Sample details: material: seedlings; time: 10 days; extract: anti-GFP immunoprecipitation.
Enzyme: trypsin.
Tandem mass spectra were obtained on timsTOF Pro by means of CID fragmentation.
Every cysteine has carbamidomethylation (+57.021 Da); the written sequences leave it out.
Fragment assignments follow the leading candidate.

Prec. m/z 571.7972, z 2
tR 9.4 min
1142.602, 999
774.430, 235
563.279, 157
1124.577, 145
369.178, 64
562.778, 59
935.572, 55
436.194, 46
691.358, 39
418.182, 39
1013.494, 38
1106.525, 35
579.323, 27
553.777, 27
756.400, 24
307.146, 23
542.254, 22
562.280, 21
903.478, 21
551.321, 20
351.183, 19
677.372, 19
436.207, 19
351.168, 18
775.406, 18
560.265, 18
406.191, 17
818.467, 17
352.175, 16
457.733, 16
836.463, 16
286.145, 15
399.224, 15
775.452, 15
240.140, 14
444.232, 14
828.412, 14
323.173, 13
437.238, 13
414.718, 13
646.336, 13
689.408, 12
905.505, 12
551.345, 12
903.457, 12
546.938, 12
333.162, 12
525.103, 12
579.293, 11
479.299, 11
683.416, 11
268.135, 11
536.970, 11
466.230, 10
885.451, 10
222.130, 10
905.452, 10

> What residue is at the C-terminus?
Lysine, symbol K.

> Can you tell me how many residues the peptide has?
Its length is 9 residues.

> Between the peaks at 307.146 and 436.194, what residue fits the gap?
The residue matching the gap of 129.048 is glutamate (E), residue mass 129.043.

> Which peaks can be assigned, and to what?
y2 (307.146), y3 (436.194), y5 (677.372), y6 (774.430), y7 (903.457), b2 (240.140), b3 (369.178), b4 (466.230), b5 (579.323), b7 (836.463), y3-H2O (418.182), y6-H2O (756.400), y7-H2O (885.451), b3-H2O (351.168), b5-NH3 (562.280), b6-H2O (689.408), a5 (551.321), parent-NH3²⁺ (563.279), parent (1142.602)

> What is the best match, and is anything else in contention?
[Gln->pyro-Glu]-QKEPLKECK (confidence 99%)

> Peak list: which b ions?
b2, b3, b4, b5 and b7.

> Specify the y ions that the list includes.
y2, y3, y5, y6 and y7.

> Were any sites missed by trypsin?
2 missed: after K2 and K6.

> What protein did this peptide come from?
2-methyl-6-phytyl-1,4-hydroquinone methyltransferase, chloroplastic (VTE3, Q9LY74), residues 152 to 160; number of other genes with the same peptide: 1.